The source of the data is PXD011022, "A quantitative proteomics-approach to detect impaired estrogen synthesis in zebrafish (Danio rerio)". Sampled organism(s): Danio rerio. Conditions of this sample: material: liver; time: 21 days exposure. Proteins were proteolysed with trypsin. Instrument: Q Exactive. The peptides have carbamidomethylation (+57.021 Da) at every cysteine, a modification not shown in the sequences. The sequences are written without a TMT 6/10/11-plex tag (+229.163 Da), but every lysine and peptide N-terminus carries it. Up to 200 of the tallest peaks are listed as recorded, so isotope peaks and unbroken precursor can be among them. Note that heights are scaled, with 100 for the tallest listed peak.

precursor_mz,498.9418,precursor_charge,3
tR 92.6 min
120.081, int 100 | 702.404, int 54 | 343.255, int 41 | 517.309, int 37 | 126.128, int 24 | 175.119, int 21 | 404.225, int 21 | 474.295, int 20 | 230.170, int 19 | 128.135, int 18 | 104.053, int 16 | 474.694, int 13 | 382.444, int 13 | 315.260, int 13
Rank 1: IMLDEFITQR [near certain, 99%]
Formula: C64[13C]4H112N15[15N]O19S
Calculated monoisotopic mass: 1493.8115 Da
Precursor error: -5.3 ppm
Intensity explained: 94%
Source protein: Alcohol dehydrogenase 8b isoform X1 (adh8b, A0AC58H0Q9)
Protein positions: 340-349
Organism: Danio rerio
Marked peaks:
104.053: imm(M)
120.081: imm(F)
126.128: reporter ion
128.135: reporter ion
175.119: y1
230.170: intact tag
315.260: a1
343.255: b1
404.225: y3
474.295: b2
517.309: y4
702.404: b4